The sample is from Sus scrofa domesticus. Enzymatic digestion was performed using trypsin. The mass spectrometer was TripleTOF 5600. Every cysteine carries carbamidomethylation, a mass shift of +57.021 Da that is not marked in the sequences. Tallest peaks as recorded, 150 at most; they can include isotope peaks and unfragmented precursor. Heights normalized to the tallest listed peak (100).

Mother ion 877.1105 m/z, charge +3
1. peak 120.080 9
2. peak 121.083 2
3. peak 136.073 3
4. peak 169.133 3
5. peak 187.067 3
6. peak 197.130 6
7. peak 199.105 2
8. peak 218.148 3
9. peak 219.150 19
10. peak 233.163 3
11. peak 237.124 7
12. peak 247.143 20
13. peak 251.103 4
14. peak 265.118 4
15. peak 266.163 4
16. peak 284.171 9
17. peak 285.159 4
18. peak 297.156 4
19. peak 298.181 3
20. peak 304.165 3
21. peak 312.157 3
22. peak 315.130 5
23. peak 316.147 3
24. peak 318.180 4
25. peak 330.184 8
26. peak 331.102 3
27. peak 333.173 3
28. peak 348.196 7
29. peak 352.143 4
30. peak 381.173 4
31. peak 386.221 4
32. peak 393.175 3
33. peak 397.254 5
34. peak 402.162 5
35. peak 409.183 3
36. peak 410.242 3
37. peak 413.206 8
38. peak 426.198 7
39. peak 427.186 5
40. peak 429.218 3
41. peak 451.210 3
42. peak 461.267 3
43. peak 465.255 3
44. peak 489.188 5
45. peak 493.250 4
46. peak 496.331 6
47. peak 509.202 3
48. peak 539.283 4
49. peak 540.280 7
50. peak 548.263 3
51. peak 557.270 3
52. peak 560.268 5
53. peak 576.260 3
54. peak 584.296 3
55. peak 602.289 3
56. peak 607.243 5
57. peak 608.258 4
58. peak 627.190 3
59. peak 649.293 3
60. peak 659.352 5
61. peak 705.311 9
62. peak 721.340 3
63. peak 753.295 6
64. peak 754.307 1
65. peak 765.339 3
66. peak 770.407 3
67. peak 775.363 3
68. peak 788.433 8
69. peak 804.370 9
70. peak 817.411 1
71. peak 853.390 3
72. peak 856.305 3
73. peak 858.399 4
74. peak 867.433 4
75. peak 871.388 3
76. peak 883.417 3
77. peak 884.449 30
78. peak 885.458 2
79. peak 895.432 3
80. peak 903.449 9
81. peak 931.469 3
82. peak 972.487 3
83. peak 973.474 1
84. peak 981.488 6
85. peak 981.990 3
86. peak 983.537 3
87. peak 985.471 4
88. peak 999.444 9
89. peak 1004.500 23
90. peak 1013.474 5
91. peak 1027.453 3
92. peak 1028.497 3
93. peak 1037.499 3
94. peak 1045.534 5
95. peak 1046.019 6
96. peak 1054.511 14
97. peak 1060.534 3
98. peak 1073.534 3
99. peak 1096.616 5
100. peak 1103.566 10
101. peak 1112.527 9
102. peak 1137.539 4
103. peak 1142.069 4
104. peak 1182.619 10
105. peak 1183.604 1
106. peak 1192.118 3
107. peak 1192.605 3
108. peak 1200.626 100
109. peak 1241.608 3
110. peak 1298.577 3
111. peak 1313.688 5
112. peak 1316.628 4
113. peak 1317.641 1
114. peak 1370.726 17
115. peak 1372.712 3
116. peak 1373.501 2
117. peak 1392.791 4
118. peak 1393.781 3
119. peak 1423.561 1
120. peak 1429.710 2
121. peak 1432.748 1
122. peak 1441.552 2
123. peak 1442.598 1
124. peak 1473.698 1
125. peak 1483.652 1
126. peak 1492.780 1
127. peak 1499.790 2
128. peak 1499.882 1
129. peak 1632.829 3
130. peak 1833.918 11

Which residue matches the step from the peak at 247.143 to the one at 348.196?
Observed 101.053, residue mass 101.048, matched to threonine (T).

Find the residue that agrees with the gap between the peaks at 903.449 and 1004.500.
A difference of 101.051 is observed; it matches threonine (T), residue mass 101.048.

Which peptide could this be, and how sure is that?
FVTYSSGEQLFGLPVTDYEVLHK
Probability: 0.99

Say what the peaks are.
  284.17 y2
  397.25 y3
  496.33 y4
  788.43 y6
  903.45 y7
  1004.50 y8
  1103.57 y9
  1200.63 y10
  1313.69 y11
  1370.73 y12
  1192.12 y21++
  1241.61 y22++
  247.14 b2
  348.20 b3
  871.39 b8
  999.44 b9
  1112.53 b10
  1316.63 b12
  1429.71 b13
  266.16 y2-H2O
  770.41 y6-H2O
  1182.62 y10-H2O
  1183.60 y10-NH3
  1499.79 y13-H2O
  330.18 b3-H2O
  493.25 b4-H2O
  219.15 a2
  169.13 int PV-CO
  197.13 int PV
  237.12 int TY-CO
  251.10 int YS
  265.12 int TY
  315.13 int GEQ
  318.18 int LFG
  402.16 int SGEQ
  413.21 int PVTD
  705.31 int PVTDYE
  120.08 F immonium
  136.07 Y immonium
  121.08 F immonium M+1
  1317.64 b12 M+1

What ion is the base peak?
Peak at m/z 1200.626, assigned y10: the last 10 residues (PVTDYEVLHK), charge 1+.

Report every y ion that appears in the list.
y2, y3, y4, y6, y7, y8, y9, y10, y11, y12, y21 and y22.